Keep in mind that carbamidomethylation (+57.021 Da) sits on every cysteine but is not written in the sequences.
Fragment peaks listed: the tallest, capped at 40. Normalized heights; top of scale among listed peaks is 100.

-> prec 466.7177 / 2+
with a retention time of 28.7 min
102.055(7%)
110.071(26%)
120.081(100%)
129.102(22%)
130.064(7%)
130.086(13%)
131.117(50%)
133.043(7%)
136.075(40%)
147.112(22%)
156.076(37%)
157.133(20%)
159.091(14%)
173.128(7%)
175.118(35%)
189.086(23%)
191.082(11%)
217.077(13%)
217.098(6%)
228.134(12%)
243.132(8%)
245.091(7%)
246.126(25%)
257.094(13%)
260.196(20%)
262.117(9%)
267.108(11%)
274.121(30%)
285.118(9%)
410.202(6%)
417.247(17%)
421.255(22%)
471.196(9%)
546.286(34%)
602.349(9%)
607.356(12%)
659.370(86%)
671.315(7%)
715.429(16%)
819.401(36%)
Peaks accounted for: 102.055 immonium E | 110.071 immonium H | 120.081 immonium F | 156.076 y1 | 159.091 immonium W | 245.091 b2-NH3 | 262.117 b2 | 267.108 y2-H2O | 285.118 y2 | 471.196 y3 | 671.315 y5
Peptide candidates: {"FNSLWEH": "65%"}
Neutral mass: 931.421 Da

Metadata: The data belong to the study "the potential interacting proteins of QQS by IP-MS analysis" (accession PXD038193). The sample derives from Arabidopsis thaliana. Cleaved with trypsin. MS2 spectra: HCD, acquired on LTQ.